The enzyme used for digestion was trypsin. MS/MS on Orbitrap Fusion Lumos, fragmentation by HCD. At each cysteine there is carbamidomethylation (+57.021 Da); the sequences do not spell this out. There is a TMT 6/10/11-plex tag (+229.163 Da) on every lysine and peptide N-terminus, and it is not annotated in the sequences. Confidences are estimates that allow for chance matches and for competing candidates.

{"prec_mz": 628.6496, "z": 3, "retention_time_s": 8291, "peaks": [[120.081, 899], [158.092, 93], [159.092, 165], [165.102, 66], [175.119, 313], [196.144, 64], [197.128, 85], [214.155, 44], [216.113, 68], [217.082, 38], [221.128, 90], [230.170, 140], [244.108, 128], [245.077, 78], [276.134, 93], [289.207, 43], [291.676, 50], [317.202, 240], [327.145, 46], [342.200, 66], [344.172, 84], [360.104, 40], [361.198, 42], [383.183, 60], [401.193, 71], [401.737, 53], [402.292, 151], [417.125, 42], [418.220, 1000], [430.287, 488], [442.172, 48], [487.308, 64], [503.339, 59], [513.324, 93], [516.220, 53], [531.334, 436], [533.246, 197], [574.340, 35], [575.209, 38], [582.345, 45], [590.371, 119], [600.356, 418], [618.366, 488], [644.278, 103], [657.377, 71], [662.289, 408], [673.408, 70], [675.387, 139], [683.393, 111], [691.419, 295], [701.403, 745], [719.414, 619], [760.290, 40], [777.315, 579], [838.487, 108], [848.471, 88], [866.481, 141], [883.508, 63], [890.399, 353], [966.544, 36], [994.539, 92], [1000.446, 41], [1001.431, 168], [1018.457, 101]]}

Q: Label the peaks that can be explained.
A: {"y1": 175.12, "y2": 361.20, "y3": 418.22, "y4": 533.25, "y5": 662.29, "y6": 777.32, "y7": 890.40, "y8": 1018.46, "b1": 317.20, "b2": 430.29, "b3": 531.33, "b4": 618.37, "b5": 719.41, "b6": 866.48, "b7": 994.54, "y1-NH3": 158.09, "y2-NH3": 344.17, "y3-NH3": 401.19, "y4-NH3": 516.22, "y5-H2O": 644.28, "y6-NH3": 760.29, "y8-H2O": 1000.45, "y8-NH3": 1001.43, "b3-H2O": 513.32, "b4-H2O": 600.36, "b5-H2O": 701.40, "b6-H2O": 848.47, "a1": 289.21, "a2": 402.29, "a3": 503.34, "a4": 590.37, "a5": 691.42, "a6": 838.49, "a7": 966.54, "GW-CO internal": 216.11, "DE-CO internal": 217.08, "GW internal": 244.11, "DE internal": 245.08, "FQ internal": 276.13, "DED internal": 360.10, "DEDG internal": 417.13, "Imm-F": 120.08, "Imm-W": 159.09, "intact tag": 230.17}

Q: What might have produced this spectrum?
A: SITSTFQIDEDGWR (prob. 0.99)

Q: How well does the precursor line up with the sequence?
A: m/z (calc) = 628.6494; error = +0.3 ppm.

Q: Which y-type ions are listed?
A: y1, y2, y3, y4, y5, y6, y7 and y8.